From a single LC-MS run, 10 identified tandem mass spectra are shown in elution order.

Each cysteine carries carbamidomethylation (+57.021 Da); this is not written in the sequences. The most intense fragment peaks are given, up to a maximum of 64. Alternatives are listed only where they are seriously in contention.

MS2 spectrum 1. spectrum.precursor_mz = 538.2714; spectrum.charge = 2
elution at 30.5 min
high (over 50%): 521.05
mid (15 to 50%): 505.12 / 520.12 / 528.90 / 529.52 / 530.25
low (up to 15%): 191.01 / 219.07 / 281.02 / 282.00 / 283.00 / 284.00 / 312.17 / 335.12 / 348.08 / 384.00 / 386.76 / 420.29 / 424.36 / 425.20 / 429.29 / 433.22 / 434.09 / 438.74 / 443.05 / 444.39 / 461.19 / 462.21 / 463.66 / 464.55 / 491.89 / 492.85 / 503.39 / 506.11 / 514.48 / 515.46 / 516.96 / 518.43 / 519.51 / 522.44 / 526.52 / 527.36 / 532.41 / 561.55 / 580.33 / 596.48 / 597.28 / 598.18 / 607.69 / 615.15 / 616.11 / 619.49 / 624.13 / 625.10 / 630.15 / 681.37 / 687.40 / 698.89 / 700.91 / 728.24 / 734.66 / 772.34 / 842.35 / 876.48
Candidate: FAELTMAHR 0.99
Intensity explained: 16% | Bond coverage: 4 of 8
Assigned peaks:
529.52 → p-H2O^2
530.25 → p-NH3^2
597.28 → y5-H2O
461.19 → b4
348.08 → b3
191.01 → a2
312.17 → y2
219.07 → b2

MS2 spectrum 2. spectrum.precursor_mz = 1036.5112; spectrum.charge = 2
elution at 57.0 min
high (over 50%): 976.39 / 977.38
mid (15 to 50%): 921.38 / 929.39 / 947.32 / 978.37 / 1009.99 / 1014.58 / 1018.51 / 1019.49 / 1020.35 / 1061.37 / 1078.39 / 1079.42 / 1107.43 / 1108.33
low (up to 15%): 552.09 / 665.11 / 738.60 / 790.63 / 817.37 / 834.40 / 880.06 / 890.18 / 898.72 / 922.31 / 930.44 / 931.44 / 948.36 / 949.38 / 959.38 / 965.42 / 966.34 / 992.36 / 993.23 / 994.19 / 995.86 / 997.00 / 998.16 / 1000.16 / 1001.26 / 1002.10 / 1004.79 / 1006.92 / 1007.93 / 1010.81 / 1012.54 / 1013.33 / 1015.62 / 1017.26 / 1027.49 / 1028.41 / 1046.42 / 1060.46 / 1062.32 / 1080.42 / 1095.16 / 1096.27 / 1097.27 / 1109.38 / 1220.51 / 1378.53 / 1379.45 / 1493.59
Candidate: TLTTYNGTLMPQTEQAFR 0.90
Intensity explained: 39% | Bond coverage: 5 of 17
Assigned peaks:
976.39 → y8
977.38 → y8 iso1
1107.43 → y9
1108.33 → y9 iso1
1078.39 → b10-H2O
929.39 → y16^2
947.32 → b9-H2O
552.09 → a5
1096.27 → b10
1097.27 → b10 iso1
1027.49 → p-H2O^2
965.42 → b9
1220.51 → y10
834.40 → b8-H2O
1378.53 → y12
959.38 → y8-NH3

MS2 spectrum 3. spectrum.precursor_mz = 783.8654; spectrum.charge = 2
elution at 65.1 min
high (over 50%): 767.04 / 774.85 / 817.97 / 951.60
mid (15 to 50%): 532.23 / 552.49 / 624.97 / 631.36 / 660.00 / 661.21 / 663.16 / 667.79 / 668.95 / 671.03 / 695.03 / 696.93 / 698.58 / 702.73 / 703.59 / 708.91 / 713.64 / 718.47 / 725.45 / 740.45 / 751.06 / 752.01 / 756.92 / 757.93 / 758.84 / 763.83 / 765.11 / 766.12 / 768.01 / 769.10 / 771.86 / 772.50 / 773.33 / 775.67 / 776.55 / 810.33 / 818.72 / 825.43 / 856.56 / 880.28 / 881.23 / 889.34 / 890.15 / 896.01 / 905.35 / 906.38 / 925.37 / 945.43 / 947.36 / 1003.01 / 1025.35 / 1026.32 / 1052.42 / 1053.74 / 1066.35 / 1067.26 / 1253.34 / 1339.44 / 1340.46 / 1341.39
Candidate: VQSWWEENDVFK 0.90
Intensity explained: 14% | Bond coverage: 5 of 11
Assigned peaks:
774.85 → p-H2O^2
1339.44 → y10
1066.35 → y8
751.06 → y6
880.28 → y7
881.23 → y7 iso1
752.01 → y6 iso1
945.43 → b7

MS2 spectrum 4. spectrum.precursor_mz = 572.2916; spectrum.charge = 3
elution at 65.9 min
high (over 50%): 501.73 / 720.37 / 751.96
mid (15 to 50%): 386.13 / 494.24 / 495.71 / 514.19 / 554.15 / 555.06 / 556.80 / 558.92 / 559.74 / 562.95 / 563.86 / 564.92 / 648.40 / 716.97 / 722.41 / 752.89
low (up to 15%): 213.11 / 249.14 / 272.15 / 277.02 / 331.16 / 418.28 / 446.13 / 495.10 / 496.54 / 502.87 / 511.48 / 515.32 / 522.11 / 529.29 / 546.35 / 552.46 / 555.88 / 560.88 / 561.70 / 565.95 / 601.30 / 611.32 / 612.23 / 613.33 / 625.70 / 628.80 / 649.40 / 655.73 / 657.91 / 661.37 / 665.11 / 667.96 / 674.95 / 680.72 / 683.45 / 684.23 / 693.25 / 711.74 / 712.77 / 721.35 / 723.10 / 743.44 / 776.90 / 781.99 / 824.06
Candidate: VLPALAGAMDDFQNPR 0.99
Intensity explained: 24% | Bond coverage: 8 of 15
Assigned peaks:
751.96 → y14^2
494.24 → b5
386.13 → y3
722.41 → b14^2
514.19 → y4
272.15 → y2
693.25 → b8
213.11 → b2
667.96 → y12^2
611.32 → y11^2
601.30 → b12^2
495.10 → b5 iso1
661.37 → y5

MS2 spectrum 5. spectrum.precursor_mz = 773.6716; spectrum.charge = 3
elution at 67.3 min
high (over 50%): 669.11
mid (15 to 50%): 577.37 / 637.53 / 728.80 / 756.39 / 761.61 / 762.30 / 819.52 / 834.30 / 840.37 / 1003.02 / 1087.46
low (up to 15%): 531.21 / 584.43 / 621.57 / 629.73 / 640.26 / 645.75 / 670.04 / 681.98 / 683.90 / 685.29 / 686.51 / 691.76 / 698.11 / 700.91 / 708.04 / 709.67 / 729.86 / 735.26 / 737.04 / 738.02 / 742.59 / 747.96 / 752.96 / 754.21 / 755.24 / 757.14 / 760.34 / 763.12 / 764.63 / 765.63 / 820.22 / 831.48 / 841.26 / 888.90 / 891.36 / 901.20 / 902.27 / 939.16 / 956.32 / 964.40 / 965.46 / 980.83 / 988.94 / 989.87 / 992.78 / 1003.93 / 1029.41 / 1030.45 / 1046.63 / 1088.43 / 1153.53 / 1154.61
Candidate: DEACHNLVFATCFNTFGGMK 0.90
Intensity explained: 22% | Bond coverage: 8 of 19
Assigned peaks:
669.11 → y17^3
939.16 → b8
901.20 → y8
629.73 → b11^2
640.26 → y6
992.78 → b17^2
754.21 → y7
964.40 → b16^2
709.67 → b12^2

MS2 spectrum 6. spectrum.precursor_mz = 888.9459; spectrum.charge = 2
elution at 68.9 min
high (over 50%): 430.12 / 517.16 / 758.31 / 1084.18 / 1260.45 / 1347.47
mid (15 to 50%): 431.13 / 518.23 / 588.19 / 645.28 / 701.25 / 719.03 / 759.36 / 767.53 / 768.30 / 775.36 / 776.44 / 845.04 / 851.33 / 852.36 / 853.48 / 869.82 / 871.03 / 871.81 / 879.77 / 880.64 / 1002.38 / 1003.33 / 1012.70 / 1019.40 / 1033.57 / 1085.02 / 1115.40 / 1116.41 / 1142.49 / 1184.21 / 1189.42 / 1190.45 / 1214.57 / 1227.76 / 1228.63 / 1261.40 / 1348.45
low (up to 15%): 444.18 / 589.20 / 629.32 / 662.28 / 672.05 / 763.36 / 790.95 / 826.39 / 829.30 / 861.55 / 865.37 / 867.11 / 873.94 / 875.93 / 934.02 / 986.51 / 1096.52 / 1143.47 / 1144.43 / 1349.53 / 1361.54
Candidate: MNVAFVLDEGLASPGEK 0.99
Intensity explained: 51% | Bond coverage: 10 of 16
Assigned peaks:
517.16 → y5
430.12 → y4
758.31 → y8
1260.45 → b12
1347.47 → b13
588.19 → y6
1261.40 → b12 iso1
1002.38 → y10
1348.45 → b13 iso1
1115.40 → y11
759.36 → y8 iso1
518.23 → y5 iso1
1116.41 → y11 iso1
1003.33 → y10 iso1
775.36 → b7
1189.42 → b11
1214.57 → y12
645.28 → b6-NH3
701.25 → y7
1190.45 → b11 iso1
879.77 → p-H2O^2
1019.40 → b9
444.18 → y9^2
1361.54 → y13
662.28 → b6
589.20 → y6 iso1

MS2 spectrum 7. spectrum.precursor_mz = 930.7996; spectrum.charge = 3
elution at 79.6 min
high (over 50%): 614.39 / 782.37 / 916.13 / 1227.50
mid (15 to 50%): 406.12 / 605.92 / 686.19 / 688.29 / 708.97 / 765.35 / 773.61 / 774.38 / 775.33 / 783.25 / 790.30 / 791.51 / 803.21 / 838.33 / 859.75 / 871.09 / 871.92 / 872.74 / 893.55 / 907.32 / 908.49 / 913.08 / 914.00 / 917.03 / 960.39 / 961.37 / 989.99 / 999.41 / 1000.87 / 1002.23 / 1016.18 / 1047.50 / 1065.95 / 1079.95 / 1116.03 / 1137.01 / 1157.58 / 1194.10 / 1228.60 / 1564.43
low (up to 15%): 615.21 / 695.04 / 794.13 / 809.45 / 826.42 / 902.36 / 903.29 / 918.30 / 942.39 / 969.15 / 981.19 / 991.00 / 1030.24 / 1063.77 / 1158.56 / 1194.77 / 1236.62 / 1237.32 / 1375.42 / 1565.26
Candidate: IGHCNQANNMYLFPGIGLGTLLSGSR 0.90
Intensity explained: 39% | Bond coverage: 8 of 25
Assigned peaks:
782.37 → b13^2
916.13 → b16^2
1227.50 → y13
614.39 → y13^2
1000.87 → b18^2
1228.60 → y13 iso1
790.30 → y8
688.29 → y14^2
708.97 → b12^2
859.75 → b15^2
960.39 → y10
1079.95 → b20^2
406.12 → y4
1236.62 → b23^2
942.39 → y10-H2O

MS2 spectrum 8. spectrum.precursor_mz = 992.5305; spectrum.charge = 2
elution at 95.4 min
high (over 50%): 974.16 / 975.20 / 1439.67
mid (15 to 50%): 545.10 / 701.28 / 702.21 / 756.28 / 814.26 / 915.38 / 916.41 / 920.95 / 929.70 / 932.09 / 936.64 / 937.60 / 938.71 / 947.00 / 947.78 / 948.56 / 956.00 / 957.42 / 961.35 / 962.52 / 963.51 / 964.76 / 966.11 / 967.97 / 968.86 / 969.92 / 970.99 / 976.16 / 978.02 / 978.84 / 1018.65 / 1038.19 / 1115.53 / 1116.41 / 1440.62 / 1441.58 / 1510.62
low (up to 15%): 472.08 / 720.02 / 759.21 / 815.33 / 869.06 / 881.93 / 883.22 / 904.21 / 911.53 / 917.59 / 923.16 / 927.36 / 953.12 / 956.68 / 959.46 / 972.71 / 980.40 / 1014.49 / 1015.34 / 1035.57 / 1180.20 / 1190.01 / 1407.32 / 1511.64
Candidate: MNDIAPNLTSLIGEIVGAR 0.90
Intensity explained: 25% | Bond coverage: 8 of 18
Assigned peaks:
1439.67 → y14
1440.62 → y14 iso1
701.28 → y7
1510.62 → y15
1115.53 → y11
702.21 → y7 iso1
814.26 → y8
756.28 → b7
545.10 → b5
1116.41 → y11 iso1
1014.49 → y10
815.33 → y8 iso1
927.36 → y9
1511.64 → y15 iso1

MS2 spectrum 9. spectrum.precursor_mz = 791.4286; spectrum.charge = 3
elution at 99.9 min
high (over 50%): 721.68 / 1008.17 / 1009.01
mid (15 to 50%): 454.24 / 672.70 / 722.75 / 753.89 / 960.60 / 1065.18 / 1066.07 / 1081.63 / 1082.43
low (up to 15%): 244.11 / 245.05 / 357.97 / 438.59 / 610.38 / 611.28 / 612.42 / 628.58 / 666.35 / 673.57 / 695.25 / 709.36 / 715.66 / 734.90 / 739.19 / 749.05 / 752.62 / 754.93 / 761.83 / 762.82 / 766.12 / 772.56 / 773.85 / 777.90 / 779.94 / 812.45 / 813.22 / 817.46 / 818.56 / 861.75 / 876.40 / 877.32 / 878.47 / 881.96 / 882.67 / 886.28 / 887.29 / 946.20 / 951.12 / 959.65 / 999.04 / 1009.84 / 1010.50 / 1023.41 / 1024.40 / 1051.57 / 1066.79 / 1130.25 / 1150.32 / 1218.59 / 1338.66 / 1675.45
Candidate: IPFPFFTAIDSLFHEGVPLPK 0.99
Intensity explained: 55% | Bond coverage: 15 of 20
Assigned peaks:
1008.17 → y18^2
721.68 → y19^3
1081.63 → y19^2
672.70 → y18^3
753.89 → y20^3
454.24 → y4
1065.18 → b19^2
959.65 → y17^2
886.28 → y16^2
1130.25 → y20^2
877.32 → y16-H2O^2 or y16-NH3^2
881.96 → b15^2
612.42 → y11^2
817.46 → b14^2
812.45 → y15^2
761.83 → y14^2
610.38 → y6
1023.41 → y9
876.40 → y8
1338.66 → y12
749.05 → b13^2
244.11 → y2
1218.59 → b11-H2O

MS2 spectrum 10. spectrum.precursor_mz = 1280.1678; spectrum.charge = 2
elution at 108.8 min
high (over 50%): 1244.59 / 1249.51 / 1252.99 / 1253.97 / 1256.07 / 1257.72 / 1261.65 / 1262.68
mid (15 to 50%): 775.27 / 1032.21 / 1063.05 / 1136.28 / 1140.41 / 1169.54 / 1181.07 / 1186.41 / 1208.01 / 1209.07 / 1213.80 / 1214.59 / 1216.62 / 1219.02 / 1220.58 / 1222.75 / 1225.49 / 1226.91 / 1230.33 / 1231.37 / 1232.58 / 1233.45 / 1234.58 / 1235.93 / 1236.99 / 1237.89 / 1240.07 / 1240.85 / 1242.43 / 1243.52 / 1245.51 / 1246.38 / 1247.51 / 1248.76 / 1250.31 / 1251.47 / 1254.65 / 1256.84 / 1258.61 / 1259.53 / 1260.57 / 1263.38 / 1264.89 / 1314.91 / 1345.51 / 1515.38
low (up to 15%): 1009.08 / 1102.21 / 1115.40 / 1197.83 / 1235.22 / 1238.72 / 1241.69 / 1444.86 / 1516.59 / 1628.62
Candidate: WAM(ox)LATLGAIAVEALTGVAWQDAGK 0.90
Intensity explained: 6% | Bond coverage: 4 of 24
Assigned peaks:
775.27 → y7
1216.62 → y12
1214.59 → b12
1345.51 → y13
1444.86 → y14
1115.40 → b11

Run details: The peptides result from digestion with trypsin. Fragmentation used: CID. Low-resolution MS/MS; allow 0.5 m/z on fragment masses.